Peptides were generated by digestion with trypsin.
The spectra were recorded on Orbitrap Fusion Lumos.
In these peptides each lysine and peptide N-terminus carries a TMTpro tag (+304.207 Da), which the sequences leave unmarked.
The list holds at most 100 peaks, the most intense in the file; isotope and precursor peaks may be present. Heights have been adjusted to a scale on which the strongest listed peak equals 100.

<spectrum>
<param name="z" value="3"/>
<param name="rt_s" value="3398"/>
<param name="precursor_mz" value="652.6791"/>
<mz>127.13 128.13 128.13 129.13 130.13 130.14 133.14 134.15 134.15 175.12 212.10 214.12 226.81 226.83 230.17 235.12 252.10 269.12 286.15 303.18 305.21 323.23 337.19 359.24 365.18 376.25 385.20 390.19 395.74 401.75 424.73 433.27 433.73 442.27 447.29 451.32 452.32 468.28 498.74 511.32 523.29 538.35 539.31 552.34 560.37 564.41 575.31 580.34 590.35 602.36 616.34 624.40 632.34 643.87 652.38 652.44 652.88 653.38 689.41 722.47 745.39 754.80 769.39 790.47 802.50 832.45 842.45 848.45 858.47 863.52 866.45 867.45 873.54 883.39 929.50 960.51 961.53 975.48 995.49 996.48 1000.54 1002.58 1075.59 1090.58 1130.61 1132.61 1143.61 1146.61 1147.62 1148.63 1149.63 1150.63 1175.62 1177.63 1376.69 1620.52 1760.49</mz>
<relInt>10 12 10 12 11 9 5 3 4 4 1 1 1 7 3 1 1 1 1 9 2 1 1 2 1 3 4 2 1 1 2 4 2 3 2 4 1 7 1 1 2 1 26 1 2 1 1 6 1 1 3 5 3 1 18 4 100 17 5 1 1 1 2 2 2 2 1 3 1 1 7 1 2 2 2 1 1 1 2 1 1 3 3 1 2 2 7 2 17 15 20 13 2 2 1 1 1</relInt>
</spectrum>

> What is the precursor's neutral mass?
In daltons, 1955.015, from (m/z − 1.00728) × 3.

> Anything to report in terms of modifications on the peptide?
None.

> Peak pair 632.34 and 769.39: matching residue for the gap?
Subtraction gives 137.05, which matches the residue mass of histidine (H) (137.06).

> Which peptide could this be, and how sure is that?
QFPNGIEPHGTDALR (high, 99%)

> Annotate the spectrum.
128.13	reporter
129.13	reporter
130.13	reporter
127.13	reporter
128.13	reporter
130.14	reporter
866.45	y8
580.34	b2
133.14	reporter
433.27	b1
134.15	reporter
175.12	y1
385.20	y7(2+)
848.45	b5
632.34	y6
134.15	reporter
359.24	y3
769.39	y7
433.73	y8(2+)
305.21	intact tag
995.49	y9
867.45	y8+i
1376.69	y13
961.53	b6
552.34	a2
269.12	int PNG
575.31	y5
1090.58	b7
Further peaks fit a co-eluting peptide: AALELAEQR, charge 2, m/z 652.88; its peaks: y2 303.18, b2 447.29, b3 560.37, y5 616.34, b4 689.41, b5 802.50, y7 858.47, b6 873.54, y8 929.50, b7 1002.58